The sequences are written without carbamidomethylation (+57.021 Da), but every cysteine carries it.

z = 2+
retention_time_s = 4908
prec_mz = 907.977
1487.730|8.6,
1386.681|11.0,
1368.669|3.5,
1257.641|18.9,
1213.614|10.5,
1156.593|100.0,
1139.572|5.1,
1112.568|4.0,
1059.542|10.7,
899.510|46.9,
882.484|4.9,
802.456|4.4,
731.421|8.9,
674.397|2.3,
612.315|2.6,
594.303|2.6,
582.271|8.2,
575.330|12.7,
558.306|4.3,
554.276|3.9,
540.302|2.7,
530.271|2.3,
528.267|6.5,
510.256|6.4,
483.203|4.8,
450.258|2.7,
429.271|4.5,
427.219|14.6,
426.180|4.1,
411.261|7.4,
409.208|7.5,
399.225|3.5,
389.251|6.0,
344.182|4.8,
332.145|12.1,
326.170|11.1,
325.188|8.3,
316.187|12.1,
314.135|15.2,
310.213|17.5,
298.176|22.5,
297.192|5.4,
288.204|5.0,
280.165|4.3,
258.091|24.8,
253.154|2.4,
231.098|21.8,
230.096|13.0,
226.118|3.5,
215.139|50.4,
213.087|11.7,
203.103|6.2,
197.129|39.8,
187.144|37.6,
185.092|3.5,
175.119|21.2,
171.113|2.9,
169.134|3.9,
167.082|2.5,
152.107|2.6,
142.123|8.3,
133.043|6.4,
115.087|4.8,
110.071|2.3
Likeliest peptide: ITLTETPCPAGVWTIR, near certain, 99%
Share of listed intensity explained: 85%
Backbone bonds with an ion: 14 of 15
Protein: Meprin A subunit alpha (Mep1a, P28825)
Residues: 423-438
Peptide ends: one end was not made by the enzyme
Order taken from the database: I1-T2
Identified fragments:
* 175.119 = y1
* 288.204 = y2
* 389.251 = y3
* 575.330 = y4
* 674.397 = y5
* 731.421 = y6
* 802.456 = y7
* 899.510 = y8
* 450.258 = y8++
* 1059.542 = y9
* 530.271 = y9++
* 1156.593 = y10
* 1257.641 = y11
* 1386.681 = y12
* 1487.730 = y13
* 215.139 = b2
* 429.271 = b4
* 882.484 = y8-NH3
* 1139.572 = y10-NH3
* 1368.669 = y12-H2O
* 197.129 = b2-H2O
* 310.213 = b3-H2O
* 411.261 = b4-H2O
* 540.302 = b5-H2O
* 187.144 = a2
* 203.103 = int. TE-CO
* 213.087 = int. TE-H2O
* 226.118 = int. PAG
* 230.096 = int. PC-CO
* 231.098 = int. TE
* 258.091 = int. PC
* 298.176 = int. TLT-H2O
* 314.135 = int. TET-H2O
* 316.187 = int. TLT
* 325.188 = int. PAGV
* 326.170 = int. LTE-H2O
* 332.145 = int. TET
* 344.182 = int. LTE
* 426.180 = int. PCPA
* 483.203 = int. PCPAG
* 582.271 = int. PCPAGV
* 612.315 = int. PAGVWT
* 133.043 = imm C(cam)

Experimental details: The biological source of the sample is Mus musculus. Sample details: material: kidney. Peptides were generated by digestion with trypsin. Instrument = LTQ Orbitrap Velos.